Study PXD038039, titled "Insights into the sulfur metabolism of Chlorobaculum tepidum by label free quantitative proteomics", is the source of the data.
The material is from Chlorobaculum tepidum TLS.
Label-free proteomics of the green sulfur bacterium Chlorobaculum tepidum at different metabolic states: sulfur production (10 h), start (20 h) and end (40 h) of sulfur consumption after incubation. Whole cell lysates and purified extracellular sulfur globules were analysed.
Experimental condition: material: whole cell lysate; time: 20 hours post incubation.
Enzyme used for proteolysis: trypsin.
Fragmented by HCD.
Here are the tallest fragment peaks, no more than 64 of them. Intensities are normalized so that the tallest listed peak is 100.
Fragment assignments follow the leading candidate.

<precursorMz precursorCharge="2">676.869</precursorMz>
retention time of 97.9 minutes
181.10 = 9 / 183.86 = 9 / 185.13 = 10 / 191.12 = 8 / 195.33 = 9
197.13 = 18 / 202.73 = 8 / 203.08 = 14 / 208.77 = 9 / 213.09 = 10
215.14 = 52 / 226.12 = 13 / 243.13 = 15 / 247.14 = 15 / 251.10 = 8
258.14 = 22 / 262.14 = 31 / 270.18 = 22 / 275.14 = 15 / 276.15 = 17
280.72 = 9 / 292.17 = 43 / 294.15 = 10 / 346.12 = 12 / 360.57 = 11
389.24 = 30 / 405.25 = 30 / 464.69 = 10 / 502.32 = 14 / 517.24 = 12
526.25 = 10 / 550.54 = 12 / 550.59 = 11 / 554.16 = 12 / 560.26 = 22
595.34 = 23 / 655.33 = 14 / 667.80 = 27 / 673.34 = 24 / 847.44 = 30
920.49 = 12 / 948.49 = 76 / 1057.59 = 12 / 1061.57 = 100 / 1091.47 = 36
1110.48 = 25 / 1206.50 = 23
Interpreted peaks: {"1061.57": "y9", "948.49": "y8", "215.14": "internal LT", "292.17": "b2", "847.44": "y7", "405.25": "b3", "389.24": "y3", "595.34": "y10++", "258.14": "y2-H2O", "197.13": "internal LT-H2O", "276.15": "y2", "275.14": "b2-NH3", "243.13": "internal LE", "502.32": "y4", "346.12": "internal TED"}
Suggested sequence: YKLTTEDILEK
How sure: 99%
Modifications: none
Molecular formula: C61H101N13O21
Intensity explained: 52%
Bond coverage: 7 of 10
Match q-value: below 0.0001
Protein's organism: Chlorobaculum tepidum
Precursor neutral mass: 1351.723 Da
Order not fixed by the main ion series: T5-D7, E10-K11